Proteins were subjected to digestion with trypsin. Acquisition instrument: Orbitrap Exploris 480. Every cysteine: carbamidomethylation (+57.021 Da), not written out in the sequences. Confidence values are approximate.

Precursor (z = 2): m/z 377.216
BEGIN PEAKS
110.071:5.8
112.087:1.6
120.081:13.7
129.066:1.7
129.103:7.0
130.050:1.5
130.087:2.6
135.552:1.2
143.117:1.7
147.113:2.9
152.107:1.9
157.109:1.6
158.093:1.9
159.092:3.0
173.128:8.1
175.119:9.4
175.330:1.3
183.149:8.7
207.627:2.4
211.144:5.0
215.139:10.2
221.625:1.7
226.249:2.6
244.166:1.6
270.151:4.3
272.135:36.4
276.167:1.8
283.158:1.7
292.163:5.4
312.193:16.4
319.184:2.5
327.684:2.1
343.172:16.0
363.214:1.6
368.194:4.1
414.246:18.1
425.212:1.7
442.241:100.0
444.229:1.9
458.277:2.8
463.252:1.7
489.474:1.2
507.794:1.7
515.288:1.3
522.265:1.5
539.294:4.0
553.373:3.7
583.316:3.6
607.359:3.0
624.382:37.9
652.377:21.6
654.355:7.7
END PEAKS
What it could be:
- LTPAHSK | very low, 30%
- anything else | moderate, 70%
Peak assignments: y4 = 442.241, b3 = 312.193, b2 = 215.139, y1-H2O = 129.103, imm(H) = 110.071, y5^2 = 270.151, y5 = 539.294, y1 = 147.113, y1-NH3 = 130.087, y4-NH3 = 425.212, y4^2 = 221.625, y5-NH3 = 522.265